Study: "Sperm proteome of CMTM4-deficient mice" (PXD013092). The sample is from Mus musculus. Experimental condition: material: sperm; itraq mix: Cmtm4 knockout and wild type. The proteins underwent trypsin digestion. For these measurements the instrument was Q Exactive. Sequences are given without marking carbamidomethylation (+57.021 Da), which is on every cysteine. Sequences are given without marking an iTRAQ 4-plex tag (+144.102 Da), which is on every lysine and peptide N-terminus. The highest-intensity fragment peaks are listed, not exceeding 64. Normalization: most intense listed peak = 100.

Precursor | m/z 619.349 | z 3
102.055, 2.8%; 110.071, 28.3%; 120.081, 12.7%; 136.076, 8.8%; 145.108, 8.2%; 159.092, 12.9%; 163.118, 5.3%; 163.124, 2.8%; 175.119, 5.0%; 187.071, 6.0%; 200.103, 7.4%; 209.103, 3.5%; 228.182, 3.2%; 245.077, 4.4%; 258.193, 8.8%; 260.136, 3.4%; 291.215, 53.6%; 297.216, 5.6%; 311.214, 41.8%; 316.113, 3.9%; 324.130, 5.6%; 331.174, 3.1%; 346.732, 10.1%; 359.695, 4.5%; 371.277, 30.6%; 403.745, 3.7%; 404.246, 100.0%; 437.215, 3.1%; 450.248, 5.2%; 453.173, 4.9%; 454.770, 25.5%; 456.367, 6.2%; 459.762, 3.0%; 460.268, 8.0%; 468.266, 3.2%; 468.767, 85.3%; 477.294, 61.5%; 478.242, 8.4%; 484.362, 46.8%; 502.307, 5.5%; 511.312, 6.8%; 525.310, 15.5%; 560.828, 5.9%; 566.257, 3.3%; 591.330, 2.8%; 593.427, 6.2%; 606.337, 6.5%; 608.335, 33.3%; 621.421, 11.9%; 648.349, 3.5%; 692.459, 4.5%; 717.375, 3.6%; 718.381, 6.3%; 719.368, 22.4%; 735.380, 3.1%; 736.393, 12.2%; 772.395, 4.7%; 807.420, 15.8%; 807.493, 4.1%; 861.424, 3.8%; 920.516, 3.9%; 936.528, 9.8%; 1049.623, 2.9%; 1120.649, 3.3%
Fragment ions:
y1 +K 291.22
y2 +W 477.29
y3 +M 608.34
y4 +Q 736.39
y6 +LA 920.52
b1 +L 258.19
b2 +I 371.28
b3 +I 484.36
b4 +H 621.42
b4++ 311.21
b5 +A 692.46
b5++ 346.73
b6++ +D 404.25
b7 +E 936.53
b7++ 468.77
b8++ +L 525.31
b9 +A 1120.65
b9++ 560.83
y2-NH3 460.27
y4-H2O 718.38
y4-NH3 719.37
b7-H2O++ 459.76
a3 456.37
a4 593.43
internal AD 187.07
internal AQ 200.10
internal HA 209.10
internal DE 245.08
internal ADE 316.11
internal HAD 324.13
internal IHAD 437.22
internal HADE 453.17
Imm-E 102.06
Imm-H 110.07
Imm-W 159.09
intact tag 145.11
Candidates:
1. LIIHADELAQMWK [high]
Molecular formula: C80[13C]6H138N20[15N]2O21S; Calculated mass: 1855.0270 Da; Explained intensity: 80%; Cleavages seen: 12 of 12; Observed mass: 1855.025 Da; Order taken from the database: none